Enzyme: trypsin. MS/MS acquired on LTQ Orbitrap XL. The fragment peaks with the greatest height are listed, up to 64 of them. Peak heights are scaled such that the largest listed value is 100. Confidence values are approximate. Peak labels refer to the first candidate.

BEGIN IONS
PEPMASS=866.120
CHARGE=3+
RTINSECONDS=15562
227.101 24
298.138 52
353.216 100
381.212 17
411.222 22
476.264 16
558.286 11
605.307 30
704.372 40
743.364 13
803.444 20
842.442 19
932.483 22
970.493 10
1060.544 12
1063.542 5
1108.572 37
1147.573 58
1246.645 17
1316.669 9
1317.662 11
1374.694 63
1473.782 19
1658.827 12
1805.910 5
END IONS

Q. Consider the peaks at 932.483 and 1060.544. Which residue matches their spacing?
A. A gap of 128.061 fits glutamine (Q), residue mass 128.059.

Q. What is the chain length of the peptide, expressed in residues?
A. The peptide has 25 residues.

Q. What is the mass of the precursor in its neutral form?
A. Take the m/z, subtract 1.00728, multiply what remains by 3, and you get 2595.338 Da.

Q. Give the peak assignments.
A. [(476.26, "y4"), (605.31, "y5 +E"), (704.37, "y6 +V"), (803.44, "y7 +V"), (932.48, "y8 +E"), (1060.54, "y9 +Q"), (1147.57, "y10 +S"), (1246.65, "y11 +V"), (1317.66, "y12 +A"), (1374.69, "y13 +G"), (1473.78, "y14 +V"), (1658.83, "y16 +GQ"), (1805.91, "y17 +F"), (1108.57, "y21++"), (381.21, "b4"), (353.22, "a4"), (227.10, "internal-PE"), (298.14, "internal-PEA"), (411.22, "internal-PEAL"), (558.29, "internal-PEALF")]

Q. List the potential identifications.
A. [Gln->pyro-Glu]-QLGVPEALFGQVGAVSQEVVEAMVR (firm, 99%)